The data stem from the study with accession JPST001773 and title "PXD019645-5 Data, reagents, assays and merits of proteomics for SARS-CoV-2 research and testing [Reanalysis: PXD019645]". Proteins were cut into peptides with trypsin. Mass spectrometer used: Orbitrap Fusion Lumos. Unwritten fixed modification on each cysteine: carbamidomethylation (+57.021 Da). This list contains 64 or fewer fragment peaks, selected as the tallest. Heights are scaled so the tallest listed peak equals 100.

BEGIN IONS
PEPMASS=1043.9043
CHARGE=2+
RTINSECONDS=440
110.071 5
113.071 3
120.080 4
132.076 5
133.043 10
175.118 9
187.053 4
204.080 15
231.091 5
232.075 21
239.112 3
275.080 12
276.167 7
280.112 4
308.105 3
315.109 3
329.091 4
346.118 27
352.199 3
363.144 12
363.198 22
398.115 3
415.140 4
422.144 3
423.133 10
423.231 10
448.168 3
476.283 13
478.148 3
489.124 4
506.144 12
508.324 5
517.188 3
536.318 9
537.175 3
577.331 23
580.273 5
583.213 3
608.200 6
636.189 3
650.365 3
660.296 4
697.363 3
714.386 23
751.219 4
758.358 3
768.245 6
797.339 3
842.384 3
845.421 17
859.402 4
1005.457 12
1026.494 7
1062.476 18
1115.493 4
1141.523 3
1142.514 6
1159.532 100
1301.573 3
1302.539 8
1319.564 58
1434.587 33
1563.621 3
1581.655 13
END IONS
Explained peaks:
110.07: immonium H
120.08: immonium F
133.04: a1
175.12: y1
204.08: a2
232.08: b2
239.11: int. HT
275.08: int. NC
276.17: y2
280.11: int. CF-CO
308.11: int. CF
315.11: int. CPG
329.09: b3-NH3
346.12: b3
352.20: int. HTL
363.20: y3
423.13: int. CFD
476.28: y4
489.12: b4-NH3
506.14: b4
537.18: int. NCFD
577.33: y5
580.27: y10++
583.21: int. PGCMH
636.19: b5-NH3
697.36: y6-NH3
714.39: y6
751.22: b6-NH3
768.25: b6
845.42: y7
1005.46: y8
1062.48: y9
1141.52: y10-H2O
1142.51: y10-NH3
1159.53: y10
1302.54: y11-NH3
1319.56: y11
1434.59: y12
1581.66: y13
Proposed peptide: CANCFDCPGCMHTLSTR (prob. 99%)
Calculated monoisotopic mass: 2085.7947 Da; Matched intensity: 82%; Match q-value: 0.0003; Neutral mass: 2085.794 Da; Order not shown by the fragments: C1-A2